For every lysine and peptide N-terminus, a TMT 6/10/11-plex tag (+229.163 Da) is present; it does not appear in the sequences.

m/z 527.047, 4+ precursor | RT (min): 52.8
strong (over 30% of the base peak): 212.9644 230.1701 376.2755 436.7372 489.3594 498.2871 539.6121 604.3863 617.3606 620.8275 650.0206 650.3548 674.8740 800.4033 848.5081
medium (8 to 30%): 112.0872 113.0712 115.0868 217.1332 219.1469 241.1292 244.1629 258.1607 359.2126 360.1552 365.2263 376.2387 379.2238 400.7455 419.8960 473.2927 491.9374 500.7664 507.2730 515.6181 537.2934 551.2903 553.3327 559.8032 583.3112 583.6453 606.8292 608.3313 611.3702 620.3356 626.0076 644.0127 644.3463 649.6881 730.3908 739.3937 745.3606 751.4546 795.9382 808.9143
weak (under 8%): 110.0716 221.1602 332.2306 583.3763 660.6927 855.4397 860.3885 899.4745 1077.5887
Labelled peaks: {"imm(R-NH3)": 112.0872, "whole tag": 230.1701, "b2++": 258.1607, "b1+": 359.2126, "int PFD": 360.1552, "y1+": 376.2755, "b4++": 379.2238, "b8+++": 419.8960, "b5++": 436.7372, "y2+": 489.3594, "b2-NH3+": 498.2871, "b6++": 500.7664, "b11+++": 539.6121, "b7++": 551.2903, "y7++": 553.3327, "y3+": 604.3863, "b3-NH3+": 611.3702, "y8++": 617.3606, "b8-H2O++": 620.3356, "b8-NH3++": 620.8275, "y9++": 674.8740, "y10-H2O++": 730.3908, "y10++": 739.3937, "y4+": 751.4546, "y11++": 795.9382, "b11-NH3++": 800.4033, "b11++": 808.9143, "y5+": 848.5081, "b5-NH3+": 855.4397}
Putative peptide: ERLEDQTRPFDLK [high, 99%]
Chemical formula: C87[13C]8H155N23[15N]2O28
Cleavages seen: 12 of 12
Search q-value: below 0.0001
From protein: Myosin-7 (MYH7, Q8MJU9)
Stretches of unproven order: none

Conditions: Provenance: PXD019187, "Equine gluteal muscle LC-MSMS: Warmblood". Derived from Equus caballus. Sample details: strain: Warmblood; material: gluteus medius muscle; mixed groups: myofibrillar myopathy and control horses in one TMT10 set; extract: RIPA buffer protein extract, tryptic peptides. Cleavage enzyme: trypsin. The instrument in this experiment was Q Exactive HF.